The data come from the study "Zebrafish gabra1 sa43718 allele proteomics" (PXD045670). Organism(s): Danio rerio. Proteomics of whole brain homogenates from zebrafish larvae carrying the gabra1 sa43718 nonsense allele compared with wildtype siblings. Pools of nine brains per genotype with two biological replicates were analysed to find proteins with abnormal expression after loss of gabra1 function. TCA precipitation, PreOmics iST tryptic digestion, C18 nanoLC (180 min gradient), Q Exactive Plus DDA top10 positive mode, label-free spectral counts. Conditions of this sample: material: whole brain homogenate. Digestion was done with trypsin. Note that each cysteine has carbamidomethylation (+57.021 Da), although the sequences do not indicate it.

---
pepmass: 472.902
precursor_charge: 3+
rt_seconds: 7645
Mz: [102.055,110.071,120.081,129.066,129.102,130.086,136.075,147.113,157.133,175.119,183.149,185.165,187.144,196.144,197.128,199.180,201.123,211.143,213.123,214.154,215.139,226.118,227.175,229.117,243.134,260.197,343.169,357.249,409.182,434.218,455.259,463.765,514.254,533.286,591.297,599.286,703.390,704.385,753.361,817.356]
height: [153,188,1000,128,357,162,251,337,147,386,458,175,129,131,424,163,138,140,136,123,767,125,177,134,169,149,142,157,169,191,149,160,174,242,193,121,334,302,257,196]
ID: EIFPIAM[Oxidation]THADR (prob. 0.90)
Modified residues: oxidation on M7 | Chemical formula: C62H97N17O19S | Monoisotopic mass: 1415.6867 Da | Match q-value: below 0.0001 | Precursor neutral mass: 1415.684 Da
Fragment matches:
ion	m/z
a1+	102.055
immonium H	110.071
immonium F	120.081
y1+	175.119
a2+	215.139
b2+	243.134
y3-H2O+	343.169
y7++	409.182
y9++	514.254
y5+	599.286
y7-CH4SO+	753.361
y7+	817.356